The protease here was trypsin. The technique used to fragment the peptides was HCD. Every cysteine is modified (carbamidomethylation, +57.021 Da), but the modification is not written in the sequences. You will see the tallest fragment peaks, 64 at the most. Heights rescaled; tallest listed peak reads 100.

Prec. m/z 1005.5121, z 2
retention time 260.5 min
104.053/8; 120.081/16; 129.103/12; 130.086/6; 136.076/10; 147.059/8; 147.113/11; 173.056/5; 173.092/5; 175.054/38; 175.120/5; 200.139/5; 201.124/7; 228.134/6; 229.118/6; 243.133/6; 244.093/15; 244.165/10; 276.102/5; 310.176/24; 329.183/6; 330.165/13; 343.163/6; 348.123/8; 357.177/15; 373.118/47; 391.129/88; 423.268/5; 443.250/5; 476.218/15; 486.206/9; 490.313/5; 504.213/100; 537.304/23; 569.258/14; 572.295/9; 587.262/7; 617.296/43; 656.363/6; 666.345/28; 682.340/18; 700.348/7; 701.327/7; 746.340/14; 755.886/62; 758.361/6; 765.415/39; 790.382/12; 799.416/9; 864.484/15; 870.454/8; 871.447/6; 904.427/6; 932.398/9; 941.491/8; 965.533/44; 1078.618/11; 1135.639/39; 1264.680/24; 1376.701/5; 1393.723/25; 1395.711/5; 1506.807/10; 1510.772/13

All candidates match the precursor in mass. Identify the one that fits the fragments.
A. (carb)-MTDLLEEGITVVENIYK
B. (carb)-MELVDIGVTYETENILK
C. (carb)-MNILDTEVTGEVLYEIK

Candidate A: (carb)-MTDLLEEGITVVENIYK. Per candidate, the matched b and y ions number 19 for A, 2 for B and 2 for C.

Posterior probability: 0.99
Peak assignments: y1 at 147.113, y2 at 310.176, y4 at 537.304, y5 at 666.345, y6 at 765.415, y7 at 864.484, y8 at 965.533, y9 at 1078.618, y10 at 1135.639, y11 at 1264.680, y12 at 1393.723, y13 at 1506.807, b1 at 175.054, b2 at 276.102, b3 at 391.129, b4 at 504.213, b5 at 617.296, b6 at 746.340, b8 at 932.398, y1-H2O at 129.103, y1-NH3 at 130.086, y12-NH3 at 1376.701, b3-H2O at 373.118, b4-H2O at 486.206, a1 at 147.059, a4 at 476.218, internal-NI-CO at 200.139, internal-TV at 201.124, internal-NI at 228.134, internal-DL at 229.118, internal-LE at 243.133, internal-EN at 244.093, internal-TDL at 330.165, internal-VEN at 343.163, internal-ENI at 357.177, internal-TDLL at 443.250, immonium M at 104.053, immonium Y at 136.076